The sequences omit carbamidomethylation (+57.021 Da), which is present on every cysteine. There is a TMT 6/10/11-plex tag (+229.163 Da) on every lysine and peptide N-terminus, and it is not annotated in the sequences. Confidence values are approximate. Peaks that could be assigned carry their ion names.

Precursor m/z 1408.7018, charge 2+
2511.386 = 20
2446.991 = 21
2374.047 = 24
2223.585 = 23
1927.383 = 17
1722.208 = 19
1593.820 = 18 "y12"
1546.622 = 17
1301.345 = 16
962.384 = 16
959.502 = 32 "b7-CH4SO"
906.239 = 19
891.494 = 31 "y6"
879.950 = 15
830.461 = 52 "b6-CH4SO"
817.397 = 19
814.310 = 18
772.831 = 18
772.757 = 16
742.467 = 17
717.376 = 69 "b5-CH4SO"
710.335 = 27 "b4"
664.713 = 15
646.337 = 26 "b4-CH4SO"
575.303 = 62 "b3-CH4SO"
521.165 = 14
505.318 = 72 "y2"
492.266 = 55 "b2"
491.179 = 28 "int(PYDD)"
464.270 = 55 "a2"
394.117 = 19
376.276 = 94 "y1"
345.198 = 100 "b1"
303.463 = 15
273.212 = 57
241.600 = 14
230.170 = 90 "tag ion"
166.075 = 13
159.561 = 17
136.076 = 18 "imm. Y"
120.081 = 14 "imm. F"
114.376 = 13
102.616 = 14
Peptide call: DFM(ox)AALEAEPYDDIVGETVEK (prob. 0.90)
Chemical formula: C119[13C]8H196N24[15N]2O43S
Explained intensity: 63%
Bond coverage: 7 of 20
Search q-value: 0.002
Organism: Mus musculus
Precursor neutral mass: 2815.389 Da
Order taken from the database: M3-A4, A5-E9, P10-V15, G16-V19

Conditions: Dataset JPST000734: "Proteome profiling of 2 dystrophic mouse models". Organism of origin: Mus musculus. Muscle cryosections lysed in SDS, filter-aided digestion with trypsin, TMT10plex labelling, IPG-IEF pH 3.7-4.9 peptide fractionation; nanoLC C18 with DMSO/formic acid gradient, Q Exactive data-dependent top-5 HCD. Experimental condition: strain: C57BL/6 background; material: tibialis anterior muscle; health: mixed: healthy and Duchenne muscular dystrophy models; multiplexed genotypes: wild type, mdx, mdx52 (3 mice each); fraction: IEF fraction 01. enzyme=trypsin. Instrument: Q Exactive (fragmentation by HCD).